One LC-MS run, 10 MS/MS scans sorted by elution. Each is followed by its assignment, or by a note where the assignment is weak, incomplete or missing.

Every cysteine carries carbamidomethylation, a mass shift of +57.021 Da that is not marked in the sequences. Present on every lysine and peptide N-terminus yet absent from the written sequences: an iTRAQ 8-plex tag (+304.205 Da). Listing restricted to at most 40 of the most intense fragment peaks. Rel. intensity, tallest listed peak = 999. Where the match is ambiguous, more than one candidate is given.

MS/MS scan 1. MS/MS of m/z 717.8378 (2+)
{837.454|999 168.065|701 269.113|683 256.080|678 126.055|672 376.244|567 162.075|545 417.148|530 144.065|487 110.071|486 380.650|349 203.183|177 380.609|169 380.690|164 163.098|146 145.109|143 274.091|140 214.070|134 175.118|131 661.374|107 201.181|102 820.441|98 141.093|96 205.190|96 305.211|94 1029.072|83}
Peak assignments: no assignments
Top hit: unidentified

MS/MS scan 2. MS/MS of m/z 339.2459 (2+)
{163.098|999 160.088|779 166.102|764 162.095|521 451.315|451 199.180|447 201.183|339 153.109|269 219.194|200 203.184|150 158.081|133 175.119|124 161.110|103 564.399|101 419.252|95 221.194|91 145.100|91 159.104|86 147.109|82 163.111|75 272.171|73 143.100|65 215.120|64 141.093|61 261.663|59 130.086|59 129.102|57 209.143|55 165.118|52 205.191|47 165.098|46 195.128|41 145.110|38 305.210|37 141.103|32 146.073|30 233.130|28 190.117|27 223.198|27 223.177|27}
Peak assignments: no assignments
Top hit: unidentified

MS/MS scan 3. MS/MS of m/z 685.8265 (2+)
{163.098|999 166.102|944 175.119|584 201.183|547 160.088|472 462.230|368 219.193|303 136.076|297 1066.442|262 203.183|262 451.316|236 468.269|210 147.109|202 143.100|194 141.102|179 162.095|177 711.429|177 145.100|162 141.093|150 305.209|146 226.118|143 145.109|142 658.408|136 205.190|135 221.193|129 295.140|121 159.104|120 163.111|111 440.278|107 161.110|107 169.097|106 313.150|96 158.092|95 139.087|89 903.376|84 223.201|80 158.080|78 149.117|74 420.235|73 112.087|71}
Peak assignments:
- 175.119: y1
- 462.230: y4
- 903.376: y7
- 468.269: b1
- 158.092: y1-NH3
- 440.278: a1
- 112.087: Imm-R-NH3
- 136.076: Imm-Y
Top hit: YYYDSAER
Probability correct: 0.50

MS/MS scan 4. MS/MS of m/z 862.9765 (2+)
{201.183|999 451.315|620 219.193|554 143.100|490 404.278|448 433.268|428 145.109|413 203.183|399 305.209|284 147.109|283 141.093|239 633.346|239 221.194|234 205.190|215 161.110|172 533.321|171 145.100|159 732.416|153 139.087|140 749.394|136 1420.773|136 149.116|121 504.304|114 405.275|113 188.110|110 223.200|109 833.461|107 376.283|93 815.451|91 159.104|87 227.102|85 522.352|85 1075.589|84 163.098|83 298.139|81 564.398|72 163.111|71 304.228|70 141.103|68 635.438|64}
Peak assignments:
- 451.315: y1
- 564.398: y2
- 635.438: y3
- 404.278: b1
- 533.321: b2
- 749.394: b4
- 376.283: a1
- 305.209: cleaved tag
Top hit: VETDDPEAIK
Probability correct: 0.85

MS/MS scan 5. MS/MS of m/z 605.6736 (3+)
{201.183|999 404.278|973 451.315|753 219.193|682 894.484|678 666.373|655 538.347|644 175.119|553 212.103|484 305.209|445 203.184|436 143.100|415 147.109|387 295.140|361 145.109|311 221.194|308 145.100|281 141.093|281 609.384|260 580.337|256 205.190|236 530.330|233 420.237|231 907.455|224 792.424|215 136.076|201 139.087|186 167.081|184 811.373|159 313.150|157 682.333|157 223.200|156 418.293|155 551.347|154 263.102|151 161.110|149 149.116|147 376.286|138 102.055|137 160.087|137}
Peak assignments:
- 451.315: y1
- 538.347: y2
- 609.384: y3
- 404.278: b1
- 551.347: b2
- 666.373: b3
- 894.484: b5
- 376.286: a1
- 295.140: internal PNT-H2O
- 313.150: internal PNT
- 305.209: cleaved tag
Top hit: VFDLDPNTASK
Probability correct: 0.95

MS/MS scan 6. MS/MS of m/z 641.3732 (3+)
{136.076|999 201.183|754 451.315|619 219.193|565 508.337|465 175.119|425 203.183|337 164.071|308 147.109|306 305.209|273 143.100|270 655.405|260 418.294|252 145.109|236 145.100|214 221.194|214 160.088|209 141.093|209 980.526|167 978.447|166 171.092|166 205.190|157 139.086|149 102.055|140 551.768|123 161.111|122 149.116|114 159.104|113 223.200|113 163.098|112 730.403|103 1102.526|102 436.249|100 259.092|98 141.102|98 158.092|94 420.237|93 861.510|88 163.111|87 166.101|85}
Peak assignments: no assignments
Top hit: unidentified

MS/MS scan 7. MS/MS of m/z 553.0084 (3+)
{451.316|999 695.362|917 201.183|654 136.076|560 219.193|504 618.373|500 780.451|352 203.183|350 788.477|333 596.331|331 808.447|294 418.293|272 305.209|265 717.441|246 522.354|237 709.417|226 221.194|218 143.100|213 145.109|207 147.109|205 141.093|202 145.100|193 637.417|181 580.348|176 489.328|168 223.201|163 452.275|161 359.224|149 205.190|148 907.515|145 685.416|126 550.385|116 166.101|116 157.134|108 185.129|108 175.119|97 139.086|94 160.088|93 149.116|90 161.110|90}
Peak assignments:
- 451.316: y1
- 596.331: b3
- 709.417: b4
- 780.451: b5
Top hit: SGFIALALEK
Probability correct: 0.50

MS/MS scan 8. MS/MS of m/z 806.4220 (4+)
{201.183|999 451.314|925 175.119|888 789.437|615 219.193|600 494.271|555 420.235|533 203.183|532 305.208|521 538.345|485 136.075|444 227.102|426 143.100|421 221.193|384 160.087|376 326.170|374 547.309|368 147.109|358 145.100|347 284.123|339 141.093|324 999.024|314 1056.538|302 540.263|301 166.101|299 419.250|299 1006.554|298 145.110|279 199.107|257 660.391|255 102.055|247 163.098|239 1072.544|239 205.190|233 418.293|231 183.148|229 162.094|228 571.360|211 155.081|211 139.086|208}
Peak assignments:
- 451.314: y1
- 538.345: y2
- 1006.554: y6
- 419.250: b1
- 547.309: b2
- 660.391: b3
- 789.437: b4
- 1072.544: b7
- 284.123: internal EPG
- 326.170: internal PLD
- 540.263: internal PLDVD
- 102.055: Imm-E
- 136.075: Imm-Y
- 305.208: cleaved tag
Top hit: NQIEPGEPLDVDIYELSPEELSK
Probability correct: 0.90

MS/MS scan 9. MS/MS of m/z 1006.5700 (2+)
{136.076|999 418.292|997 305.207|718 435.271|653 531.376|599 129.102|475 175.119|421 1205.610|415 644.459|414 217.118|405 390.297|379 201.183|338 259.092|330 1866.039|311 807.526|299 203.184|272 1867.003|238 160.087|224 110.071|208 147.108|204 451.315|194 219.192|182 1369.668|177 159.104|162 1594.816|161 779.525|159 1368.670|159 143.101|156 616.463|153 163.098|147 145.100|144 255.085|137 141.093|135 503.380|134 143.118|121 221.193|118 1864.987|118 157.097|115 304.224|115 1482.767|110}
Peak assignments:
- 175.119: y1
- 435.271: y3
- 1205.610: y10
- 1368.670: y11
- 1594.816: y13
- 418.292: b1
- 531.376: b2
- 644.459: b3
- 807.526: b4
- 390.297: a1
- 503.380: a2
- 616.463: a3
- 779.525: a4
- 136.076: Imm-Y
- 1369.668: y11 13C
Top hit: ILLYPSQETIDFIR
Probability correct: 0.85

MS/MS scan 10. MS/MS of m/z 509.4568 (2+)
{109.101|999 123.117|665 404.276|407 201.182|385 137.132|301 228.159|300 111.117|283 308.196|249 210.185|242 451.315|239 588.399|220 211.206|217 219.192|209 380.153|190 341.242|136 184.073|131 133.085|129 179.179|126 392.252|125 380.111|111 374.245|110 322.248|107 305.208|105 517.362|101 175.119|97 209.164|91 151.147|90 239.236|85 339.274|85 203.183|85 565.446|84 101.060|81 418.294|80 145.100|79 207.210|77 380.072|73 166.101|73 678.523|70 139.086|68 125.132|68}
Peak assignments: no assignments
Top hit: unknown

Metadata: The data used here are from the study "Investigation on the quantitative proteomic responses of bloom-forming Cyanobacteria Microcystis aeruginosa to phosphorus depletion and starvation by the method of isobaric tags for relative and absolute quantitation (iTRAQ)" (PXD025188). The sample originates from Microcystis aeruginosa. Recorded for this sample: strain: FACHB-905; material: cells; medium: BG-11 with varied phosphorus; time: 7 days; mixed conditions: phosphorus 5.4 mg/L (2 replicates), 0.054 mg/L (3 replicates), 0 mg/L (3 replicates); fraction: SCX fraction 6. Cleavage enzyme: trypsin. Precursors were fragmented using HCD; instrument: Q Exactive HF.